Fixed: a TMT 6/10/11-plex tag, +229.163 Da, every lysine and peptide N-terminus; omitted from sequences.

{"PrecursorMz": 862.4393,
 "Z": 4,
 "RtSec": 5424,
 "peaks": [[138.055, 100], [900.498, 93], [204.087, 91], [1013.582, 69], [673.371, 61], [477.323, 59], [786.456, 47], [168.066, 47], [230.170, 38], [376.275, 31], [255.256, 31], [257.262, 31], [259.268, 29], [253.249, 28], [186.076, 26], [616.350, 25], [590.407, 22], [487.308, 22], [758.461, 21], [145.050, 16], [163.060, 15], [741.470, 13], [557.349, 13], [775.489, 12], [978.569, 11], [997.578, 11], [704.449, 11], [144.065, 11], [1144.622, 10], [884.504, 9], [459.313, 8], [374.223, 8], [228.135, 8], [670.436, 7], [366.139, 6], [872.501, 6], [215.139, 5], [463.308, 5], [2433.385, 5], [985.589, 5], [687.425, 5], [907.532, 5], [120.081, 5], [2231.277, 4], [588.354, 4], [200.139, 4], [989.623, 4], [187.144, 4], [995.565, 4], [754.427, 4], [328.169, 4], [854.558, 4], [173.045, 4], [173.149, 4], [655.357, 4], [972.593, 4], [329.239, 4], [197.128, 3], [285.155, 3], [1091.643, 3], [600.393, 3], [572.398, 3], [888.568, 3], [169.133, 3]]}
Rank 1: unidentified

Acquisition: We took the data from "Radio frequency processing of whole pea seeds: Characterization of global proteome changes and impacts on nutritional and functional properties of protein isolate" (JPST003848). Organism(s): Lathyrus oleraceus subsp. oleraceus. Cleavage enzyme: trypsin. The peptides were measured on Q Exactive.